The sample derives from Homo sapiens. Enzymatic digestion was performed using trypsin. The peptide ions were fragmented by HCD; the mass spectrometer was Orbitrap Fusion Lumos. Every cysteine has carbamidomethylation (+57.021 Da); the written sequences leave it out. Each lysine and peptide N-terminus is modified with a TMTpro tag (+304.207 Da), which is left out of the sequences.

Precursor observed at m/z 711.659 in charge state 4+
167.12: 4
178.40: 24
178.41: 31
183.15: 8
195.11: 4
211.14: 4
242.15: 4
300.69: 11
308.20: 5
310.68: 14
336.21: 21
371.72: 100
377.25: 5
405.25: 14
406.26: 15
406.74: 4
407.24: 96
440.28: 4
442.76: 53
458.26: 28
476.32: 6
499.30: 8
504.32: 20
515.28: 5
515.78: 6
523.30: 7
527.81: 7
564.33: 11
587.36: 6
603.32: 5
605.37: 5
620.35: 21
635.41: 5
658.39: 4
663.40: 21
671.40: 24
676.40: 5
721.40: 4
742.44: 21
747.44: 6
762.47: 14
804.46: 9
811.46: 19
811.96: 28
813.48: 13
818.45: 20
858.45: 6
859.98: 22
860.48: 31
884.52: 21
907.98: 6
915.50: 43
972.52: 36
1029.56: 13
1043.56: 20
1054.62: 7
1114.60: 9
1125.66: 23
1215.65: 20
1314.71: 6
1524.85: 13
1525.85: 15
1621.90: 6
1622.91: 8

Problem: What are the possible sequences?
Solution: TPPAAAALGAPPPLVTAAGPPTPPGPPR
P(correct): 99%
Other candidates: none

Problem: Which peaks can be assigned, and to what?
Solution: 915.50 (y(9)), 972.52 (y(10)), 860.48 (y(18)++ isotope), 458.26 (y(9)++), 811.96 (y(17)++ isotope), 671.40 (b(4)), 1125.66 (b(10)), 859.98 (y(18)++), 620.35 (y(6)), 742.44 (b(5)), 884.52 (b(7)), 1043.56 (y(11)), 1215.65 (y(13)), 504.32 (int(PPPLV)), 818.45 (y(8)), 811.46 (y(17)++), 406.26 (b(1)), 1525.85 (y(16) isotope), 405.25 (int(PPPL)), 310.68 (y(6)++), 1524.85 (y(16)), 813.48 (b(6)), 1114.60 (y(12)), 1622.91 (y(17) isotope), 1054.62 (b(9)), 523.30 (y(5)), 1314.71 (y(14)), 1621.90 (y(17)), 603.32 (y(6)-NH3), 308.20 (int(PPL)), 605.37 (int(PPPLVT)), 242.15 (int(ALG)), 721.40 (y(7))

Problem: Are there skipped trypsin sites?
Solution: It has none.

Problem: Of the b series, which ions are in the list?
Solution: b1, b4, b5, b6, b7, b9 and b10.

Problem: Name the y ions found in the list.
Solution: y5, y6, y7, y8, y9, y10, y11, y12, y13, y14, y16, y17 and y18.